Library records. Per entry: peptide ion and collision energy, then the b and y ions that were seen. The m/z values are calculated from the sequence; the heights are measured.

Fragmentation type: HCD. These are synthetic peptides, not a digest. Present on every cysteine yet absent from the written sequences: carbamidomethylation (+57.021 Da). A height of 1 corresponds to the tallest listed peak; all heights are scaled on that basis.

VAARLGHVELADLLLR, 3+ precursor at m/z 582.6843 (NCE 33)
171.113[0.252] = b2
175.119[0.256] = y1
242.150[0.102] = b3
288.203[0.057] = y2
353.211[1.000] = b7^2
401.287[0.065] = y3
402.746[0.359] = b8^2
467.267[0.917] = b9^2
514.371[0.304] = y4
523.809[0.312] = b10^2
559.327[0.120] = b11^2
568.357[0.070] = b6
616.841[0.290] = b12^2
629.398[0.337] = y5
673.383[0.104] = b13^2
700.435[0.692] = y6
705.415[0.830] = b7
788.470[0.195] = y14^2
813.519[0.612] = y7
823.989[0.307] = y15^2
942.562[0.718] = y8
1041.630[0.080] = y9

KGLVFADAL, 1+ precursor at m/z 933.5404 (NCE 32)
186.124[0.054] = b2
203.139[0.027] = y2
299.208[0.307] = b3
389.203[0.046] = y4
398.276[1.000] = b4
536.271[0.055] = y5
545.345[0.568] = b5
616.382[0.626] = b6
635.340[0.046] = y6
731.409[0.812] = b7
802.446[0.471] = b8

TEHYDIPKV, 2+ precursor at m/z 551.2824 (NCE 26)
118.086[0.089] = y1
231.098[0.117] = b2
246.181[0.165] = y2
323.627[0.010] = b5^2
343.234[0.509] = y3
368.156[0.250] = b3
428.695[0.060] = b7^2
436.237[0.846] = y7^2
456.318[0.172] = y4
492.743[0.098] = b8^2
500.759[0.070] = y8^2
531.220[0.069] = b4
571.345[0.076] = y5
646.247[0.495] = b5
734.408[0.248] = y6
759.331[1.000] = b6
856.384[0.163] = b7
871.467[0.230] = y7
984.479[0.032] = b8

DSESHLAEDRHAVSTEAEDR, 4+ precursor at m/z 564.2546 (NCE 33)
175.119[0.313] = y1
203.066[0.147] = b2
245.616[0.043] = y4^2
290.146[0.396] = y2
332.109[0.011] = b3
360.662[0.037] = y6^2
419.188[0.360] = y3
426.522[0.048] = b11^3
450.201[0.085] = b12^3
483.224[0.071] = b13^3
490.226[1.000] = y4
512.234[0.044] = b14^3
529.245[0.033] = y14^3
556.200[0.099] = b5
570.749[0.053] = b10^2
612.626[0.077] = y16^3
619.268[0.521] = y5
635.810[0.031] = y11^2
639.279[0.470] = b11^2
641.637[0.071] = y17^3
669.284[0.098] = b6
674.797[0.683] = b12^2
684.651[0.066] = y18^3
693.324[0.055] = y12^2
713.661[0.051] = y19^3
720.316[0.234] = y6
724.332[0.246] = b13^2
740.321[0.040] = b7
757.845[0.066] = y13^2
767.848[0.120] = b14^2
793.364[0.199] = y14^2
807.348[0.451] = y7
818.372[0.039] = b15^2
849.906[0.146] = y15^2
869.364[0.041] = b8
882.893[0.050] = b16^2
906.416[0.027] = y8
918.411[0.014] = b17^2
918.435[0.014] = y16^2
984.391[0.029] = b9
1140.492[0.016] = b10

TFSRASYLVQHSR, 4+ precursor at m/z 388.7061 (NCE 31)
175.119[0.373] = y1
200.109[0.155] = y3^2
249.123[0.063] = b2
262.151[0.314] = y2
264.138[0.034] = y4^2
282.150[0.009] = b5^2
313.672[0.106] = y5^2
370.214[0.066] = y6^2
399.210[0.812] = y3
435.234[0.229] = y11^3
451.746[0.016] = y7^2
484.257[0.117] = y12^3
495.262[0.011] = y8^2
513.274[0.011] = b9^2
527.268[1.000] = y4
530.780[0.016] = y9^2
626.337[0.508] = y5
652.347[0.049] = y11^2
739.421[0.071] = y6
813.389[0.040] = b7
902.484[0.011] = y7
926.473[0.030] = b8

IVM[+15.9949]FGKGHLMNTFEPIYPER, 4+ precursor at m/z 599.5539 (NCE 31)
175.119[0.201] = y1
213.160[0.237] = b2
282.642[0.060] = y4^2
304.162[0.045] = y2
360.195[0.187] = b3
387.711[0.487] = y6^2
401.214[0.613] = y3
449.230[0.037] = b12^3
500.276[0.030] = b9^2
507.264[0.022] = b4
564.278[1.000] = y4
564.285[1.000] = b5
565.796[0.039] = b10^2
622.818[0.160] = b11^2
673.341[0.400] = b12^2
677.362[0.252] = y5
746.876[0.080] = b13^2
755.374[0.050] = y12^2
774.414[0.652] = y6
811.397[0.307] = b14^2
859.923[0.062] = b15^2
886.460[0.040] = b8
903.457[0.082] = y7
916.462[0.036] = y15^2
916.465[0.036] = b16^2
999.544[0.036] = b9

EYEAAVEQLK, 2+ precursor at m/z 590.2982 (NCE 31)
147.113[0.110] = y1
260.197[0.135] = y2
293.113[0.285] = b2
308.687[0.029] = y5^2
344.205[0.019] = y6^2
379.724[0.008] = y7^2
388.255[0.174] = y3
422.156[0.098] = b3
493.193[0.019] = b4
517.298[0.640] = y4
525.777[0.007] = y9^2
564.230[0.023] = b5
616.366[0.796] = y5
663.298[0.009] = b6
687.404[1.000] = y6
758.441[0.984] = y7
792.341[0.006] = b7
887.483[0.676] = y8
1050.547[0.022] = y9

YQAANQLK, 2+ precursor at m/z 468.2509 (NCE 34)
147.113[0.113] = y1
260.197[0.096] = y2
292.129[0.341] = b2
363.166[0.048] = b3
388.255[0.045] = y3
434.203[0.017] = b4
502.298[0.110] = y4
573.336[0.219] = y5
644.373[1.000] = y6
772.431[0.117] = y7